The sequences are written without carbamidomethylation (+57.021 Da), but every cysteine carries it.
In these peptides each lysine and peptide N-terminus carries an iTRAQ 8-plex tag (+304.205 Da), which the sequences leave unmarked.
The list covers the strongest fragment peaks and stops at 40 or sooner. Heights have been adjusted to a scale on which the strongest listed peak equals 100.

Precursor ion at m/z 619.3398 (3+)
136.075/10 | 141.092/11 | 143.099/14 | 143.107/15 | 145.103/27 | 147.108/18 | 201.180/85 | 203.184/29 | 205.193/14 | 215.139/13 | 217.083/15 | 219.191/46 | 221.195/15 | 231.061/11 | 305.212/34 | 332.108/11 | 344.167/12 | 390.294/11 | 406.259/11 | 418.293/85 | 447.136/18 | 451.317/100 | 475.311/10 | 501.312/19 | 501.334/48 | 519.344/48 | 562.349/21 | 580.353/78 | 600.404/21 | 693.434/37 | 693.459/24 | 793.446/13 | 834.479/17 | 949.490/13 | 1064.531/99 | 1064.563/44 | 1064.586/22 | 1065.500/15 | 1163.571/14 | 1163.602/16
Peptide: LTVTDDDVIEK [almost certain, 99%]
Calculated monoisotopic mass: 1855.0400 Da
Precursor mass error: -22.8 ppm
Intensity explained: 56%
Bond coverage: 8 of 10
Protein match: E1 ubiquitin-activating enzyme (Ahy_A07g032472, A0A445C6Y4)
Position in protein: 630-640
Species: Arachis hypogaea
Neutral mass: 1854.998 Da
Residues whose order the peaks leave open: V3-D5
Explained peaks: internal DD 231.06, intact tag 305.21, internal TDD 332.11, a1 390.29, b1 418.29, y1 451.32, b2-H2O 501.33, b2 519.34, y2-H2O 562.35, y2 580.35, b3-H2O 600.40, y3 693.43, b5 834.48, b6 949.49, b7 1064.53, b8 1163.60

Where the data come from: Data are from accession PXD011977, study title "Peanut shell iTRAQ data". In terms of species, the sample is from Arachis hypogaea. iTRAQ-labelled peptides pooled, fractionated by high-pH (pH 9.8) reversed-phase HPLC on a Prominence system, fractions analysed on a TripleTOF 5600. Conditions of this sample: run type: fraction series; material: shell; extract: high-pH reversed-phase peptide fraction; itraq channels: mixed treatment conditions. The peptides come from proteins digested with trypsin. Instrument | TripleTOF 5600.